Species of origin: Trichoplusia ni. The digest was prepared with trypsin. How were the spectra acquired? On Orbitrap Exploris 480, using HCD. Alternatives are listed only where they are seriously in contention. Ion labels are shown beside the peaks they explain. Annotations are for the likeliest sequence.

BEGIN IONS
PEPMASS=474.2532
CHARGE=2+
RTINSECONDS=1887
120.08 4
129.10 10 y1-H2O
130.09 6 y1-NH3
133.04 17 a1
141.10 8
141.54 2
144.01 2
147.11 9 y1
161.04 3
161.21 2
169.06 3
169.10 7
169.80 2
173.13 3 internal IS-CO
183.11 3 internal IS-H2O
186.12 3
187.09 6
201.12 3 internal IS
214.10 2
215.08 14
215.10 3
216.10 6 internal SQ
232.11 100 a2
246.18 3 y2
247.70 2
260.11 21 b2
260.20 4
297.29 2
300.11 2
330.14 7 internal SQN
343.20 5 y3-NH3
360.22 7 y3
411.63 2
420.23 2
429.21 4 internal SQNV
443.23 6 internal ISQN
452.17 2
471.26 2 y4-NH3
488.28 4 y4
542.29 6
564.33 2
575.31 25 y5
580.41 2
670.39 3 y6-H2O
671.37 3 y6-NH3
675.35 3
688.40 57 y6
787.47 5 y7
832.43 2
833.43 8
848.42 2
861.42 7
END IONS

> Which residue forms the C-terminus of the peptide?
K, lysine.

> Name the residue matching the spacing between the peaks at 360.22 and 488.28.
Measured gap 128.06 versus residue mass 128.06: a match to glutamine (Q).

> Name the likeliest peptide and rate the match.
C[Carbamidomethyl]VISQNVK
Estimated confidence: secure

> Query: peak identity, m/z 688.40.
m/z 688.40: y6, the last 6 residues (ISQNVK), charge 1+.

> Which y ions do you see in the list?
y1, y2, y3, y4, y5, y6 and y7.

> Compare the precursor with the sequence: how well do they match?
m/z calculated: 474.2526. Resulting error: +1.3 ppm.

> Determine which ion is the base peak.
At m/z 232.11 the ion is a2, which denotes the first 2 residues (CV), charge 1+, minus CO.